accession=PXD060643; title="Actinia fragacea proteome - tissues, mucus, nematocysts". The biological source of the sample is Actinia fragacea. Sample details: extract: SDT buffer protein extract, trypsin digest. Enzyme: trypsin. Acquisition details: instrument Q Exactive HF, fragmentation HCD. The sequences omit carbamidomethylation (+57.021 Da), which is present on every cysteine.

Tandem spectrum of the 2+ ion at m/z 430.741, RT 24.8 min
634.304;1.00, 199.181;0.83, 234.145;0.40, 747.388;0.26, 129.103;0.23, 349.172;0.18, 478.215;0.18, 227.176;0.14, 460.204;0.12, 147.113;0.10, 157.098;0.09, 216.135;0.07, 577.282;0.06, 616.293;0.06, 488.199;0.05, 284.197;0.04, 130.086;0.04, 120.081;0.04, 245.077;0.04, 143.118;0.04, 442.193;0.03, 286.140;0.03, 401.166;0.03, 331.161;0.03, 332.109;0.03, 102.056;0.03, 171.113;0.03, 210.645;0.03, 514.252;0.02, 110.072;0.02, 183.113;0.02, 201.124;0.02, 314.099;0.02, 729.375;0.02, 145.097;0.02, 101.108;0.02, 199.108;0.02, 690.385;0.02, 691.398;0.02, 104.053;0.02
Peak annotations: y1 +K (147.11); y2 +S (234.15); y3 +D (349.17); y4 +E (478.22); y5 +V (577.28); y6 +G (634.30); y7 +L (747.39); b2 +LL (227.18); b3 +G (284.20); y1-H2O (129.10); y1-NH3 (130.09); y2-H2O (216.14); y3-H2O (331.16); y4-H2O (460.20); y6-H2O (616.29); y7-H2O (729.38); a2 (199.18); internal LG-CO (143.12); internal GV (157.10); internal LG (171.11); internal ED (245.08); internal GVE (286.14); internal EDS-H2O (314.10); internal EDS (332.11); internal GVED (401.17); imm K (101.11); imm E (102.06)
Best candidate: LLGVEDSK [0.99]
Formula: C37H65N9O14
Monoisotopic mass: 859.4651 Da
Explained intensity: 93%
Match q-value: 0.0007
From protein: von Willebrand factor A domain-containing protein 7-like (LOC116294290, A0A6P8HRI4)